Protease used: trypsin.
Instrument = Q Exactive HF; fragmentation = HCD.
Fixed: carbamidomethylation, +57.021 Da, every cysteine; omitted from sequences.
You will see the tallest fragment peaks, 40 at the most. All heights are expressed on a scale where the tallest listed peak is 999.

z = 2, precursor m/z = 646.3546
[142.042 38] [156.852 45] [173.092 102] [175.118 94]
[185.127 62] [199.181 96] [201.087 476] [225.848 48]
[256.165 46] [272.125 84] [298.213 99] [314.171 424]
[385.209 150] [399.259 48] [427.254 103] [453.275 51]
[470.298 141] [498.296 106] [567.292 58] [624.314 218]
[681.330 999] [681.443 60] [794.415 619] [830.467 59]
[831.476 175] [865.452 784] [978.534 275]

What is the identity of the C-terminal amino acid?
Arginine (R)

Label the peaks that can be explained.
y(1)+: 175.12
y(5)+: 567.29
y(6)+: 624.31
y(7)+: 681.33
y(8)+: 794.42
y(9)+: 865.45
y(10)+: 978.53
b(2)+: 201.09
b(3)+: 314.17
b(4)+: 427.25
b(5)+: 498.30
a(2)+: 173.09
a(4)+: 399.26
a(5)+: 470.30
int LA: 185.13
int LLA: 298.21

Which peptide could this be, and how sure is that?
{"AELLAIGGGTYAR": 0.99}

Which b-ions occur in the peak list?
b2, b3, b4 and b5.